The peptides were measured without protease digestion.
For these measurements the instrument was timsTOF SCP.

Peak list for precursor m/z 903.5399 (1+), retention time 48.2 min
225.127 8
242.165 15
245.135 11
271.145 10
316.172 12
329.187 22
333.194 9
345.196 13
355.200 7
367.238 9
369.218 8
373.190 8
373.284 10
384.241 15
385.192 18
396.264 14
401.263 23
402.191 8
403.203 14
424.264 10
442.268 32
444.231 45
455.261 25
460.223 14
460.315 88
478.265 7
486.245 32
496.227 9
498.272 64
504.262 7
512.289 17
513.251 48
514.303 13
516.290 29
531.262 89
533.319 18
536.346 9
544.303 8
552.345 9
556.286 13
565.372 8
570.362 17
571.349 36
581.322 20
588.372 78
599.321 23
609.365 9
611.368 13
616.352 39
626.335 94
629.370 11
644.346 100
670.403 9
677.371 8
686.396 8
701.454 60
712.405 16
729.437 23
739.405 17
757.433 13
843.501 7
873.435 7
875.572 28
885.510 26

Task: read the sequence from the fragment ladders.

Precursor record: m/z 903.5399 | charge 1+ | neutral mass 902.533 Da.

For the y series, read from the C-terminus and start from water plus a proton (19.018):
y? 373.284: +354.266 = unidentified residues
y? 460.315: +87.031 = S
y? 588.372: +128.057 = Q
y? 701.454: +113.082 = L/I
Mass difference, last y ion to MH+: 202.09 = possibly A + M, or C + V, or T + T

Reading the b ions from the N-terminus, with a proton (1.007) as the start:
b? 316.172: +315.165 = unidentified residues
b? 444.231: +128.059 = Q
b? 531.262: +87.031 = S
b? 644.346: +113.084 = L/I
b? 757.433: +113.087 = L/I
Last b -> MH+ - H2O (whole peptide): 128.10 = K

These steps get as far as {202.09}LQSLLK, leaving the gaps open. Read L as L or I.

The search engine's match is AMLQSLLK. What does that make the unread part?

202.09 = AM (calculated 202.078)
Total: 902.526 Da calculated, 902.533 Da from the precursor.

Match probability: 0.99
Annotated peaks:
* 245.135 = int(ML)
* 316.172 = b3
* 329.187 = int(LQS)
* 373.190 = int(MLQ)
* 373.284 = y3
* 442.268 = int(LQSL)
* 444.231 = b4
* 460.223 = int(MLQS)
* 460.315 = y4
* 513.251 = b5-H2O
* 531.262 = b5
* 570.362 = y5-H2O
* 571.349 = y5-NH3
* 588.372 = y5
* 616.352 = a6
* 626.335 = b6-H2O
* 644.346 = b6
* 701.454 = y6
* 729.437 = a7
* 757.433 = b7
* 885.510 = precursor-H2O